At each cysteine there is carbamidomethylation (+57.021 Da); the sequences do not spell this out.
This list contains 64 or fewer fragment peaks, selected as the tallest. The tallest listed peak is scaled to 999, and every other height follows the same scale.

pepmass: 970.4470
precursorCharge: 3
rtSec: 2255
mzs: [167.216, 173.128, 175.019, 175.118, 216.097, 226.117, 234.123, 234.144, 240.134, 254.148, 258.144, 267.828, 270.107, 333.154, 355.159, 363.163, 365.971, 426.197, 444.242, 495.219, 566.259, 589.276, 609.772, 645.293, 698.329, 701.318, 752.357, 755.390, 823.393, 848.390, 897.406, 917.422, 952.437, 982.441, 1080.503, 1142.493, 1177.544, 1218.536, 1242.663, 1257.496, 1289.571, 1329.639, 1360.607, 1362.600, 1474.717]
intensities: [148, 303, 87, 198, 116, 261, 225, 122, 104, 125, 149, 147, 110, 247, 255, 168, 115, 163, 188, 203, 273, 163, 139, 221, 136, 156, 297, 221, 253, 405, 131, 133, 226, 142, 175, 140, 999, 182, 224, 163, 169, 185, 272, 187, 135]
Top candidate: SIFSEHFPSDAAALCVPQEASVACSTK (prob. 90%)
Chemical formula: C125H193N33O43S2 | Theoretical neutral mass: 2908.3371 Da | Intensity explained: 59% | Protein match: asparagine synthase (glutamine-hydrolyzing) (Fjoh_2251, A5FHN9) | Neutral mass: 2908.319 Da
Ion assignments: 173.128: a(2)+, 226.117: int(PQ), 240.134: int(ASV-H2O), 258.144: int(ASV), 355.159: int(PQE), 426.197: int(PQEA), 495.219: y(4)+, 566.259: y(5)+, 589.276: y(11)++, 609.772: b(11)++, 645.293: b(12)++, 701.318: b(6)+, 752.357: y(7)+, 823.393: y(8)+, 848.390: b(7)+, 952.437: y(9)+, 1080.503: y(10)+, 1177.544: y(11)+, 1218.536: b(11)+, 1289.571: b(12)+, 1360.607: b(13)+

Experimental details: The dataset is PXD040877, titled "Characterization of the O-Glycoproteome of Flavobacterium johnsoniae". The sample derives from Flavobacterium johnsoniae UW101. The sample: strain: UW101; material: soluble fraction; extract: SDS-PAGE gel bands, trypsin digest. Digest: trypsin. Mass spectrometer used: Orbitrap Fusion Lumos.